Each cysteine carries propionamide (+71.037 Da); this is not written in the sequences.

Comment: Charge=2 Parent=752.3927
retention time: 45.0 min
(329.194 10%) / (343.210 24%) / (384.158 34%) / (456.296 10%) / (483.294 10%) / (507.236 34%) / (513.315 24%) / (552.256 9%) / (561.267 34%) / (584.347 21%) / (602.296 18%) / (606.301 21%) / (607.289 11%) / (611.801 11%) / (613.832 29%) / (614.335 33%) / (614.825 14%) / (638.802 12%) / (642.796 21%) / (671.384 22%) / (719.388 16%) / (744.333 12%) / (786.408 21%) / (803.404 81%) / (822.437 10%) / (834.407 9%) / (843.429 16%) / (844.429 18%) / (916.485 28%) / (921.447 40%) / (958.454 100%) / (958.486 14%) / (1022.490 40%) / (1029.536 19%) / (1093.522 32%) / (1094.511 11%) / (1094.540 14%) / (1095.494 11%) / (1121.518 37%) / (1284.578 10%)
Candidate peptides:
  YNPNVLPVQCTGK (0.90)
Precursor error: +10.4 ppm | Protein: Sodium/potassium-transporting ATPase subunit beta-1 (ATP1B1, P05026) | Residues: 204-216 | Taxon: Homo sapiens
Explained peaks: {"y5": 607.289, "y7": 803.404, "y8": 916.485, "y11++": 613.832, "y11++ isotope": 614.335}
Probably mixed in: VLAQATSDLVNAM[Oxidation]R, charge 2, m/z 752.90; its peaks: b5 483.294, y4 507.236, y5 606.301, y6 719.388, y8 921.447, y9 1022.490

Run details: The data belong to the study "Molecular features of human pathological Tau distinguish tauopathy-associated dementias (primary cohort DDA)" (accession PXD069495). Sample: Homo sapiens. Experimental condition: material: cerebral cortex; clinical group: chronic traumatic encephalopathy; extract: sarkosyl-insoluble fraction. Digest: trypsin. Data acquired on timsTOF Pro.